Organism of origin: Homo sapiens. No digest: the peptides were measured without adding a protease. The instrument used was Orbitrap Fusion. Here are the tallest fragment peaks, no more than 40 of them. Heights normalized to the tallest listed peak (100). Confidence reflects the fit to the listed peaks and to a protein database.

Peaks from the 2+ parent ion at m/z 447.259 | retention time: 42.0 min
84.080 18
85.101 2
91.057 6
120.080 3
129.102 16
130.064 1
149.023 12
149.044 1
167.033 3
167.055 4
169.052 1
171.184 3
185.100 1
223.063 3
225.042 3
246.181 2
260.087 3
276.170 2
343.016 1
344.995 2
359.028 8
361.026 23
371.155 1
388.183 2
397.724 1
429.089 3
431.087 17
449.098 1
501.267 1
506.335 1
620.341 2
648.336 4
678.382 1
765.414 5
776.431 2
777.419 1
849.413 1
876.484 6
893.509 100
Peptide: KSGDIFKV, probability 0.90
Elemental formula: C41H68N10O12
Calculated monoisotopic mass: 892.5018 Da
Observed mass: 892.503 Da
Fragment assignments:
immonium K-NH3	84.080
immonium F	120.080
y2	246.181
b4-NH3	371.155
b4	388.183
b5	501.267
y4	506.335
a6	620.341
b6	648.336
y6	678.382
y7	765.414
b7	776.431
parent	893.509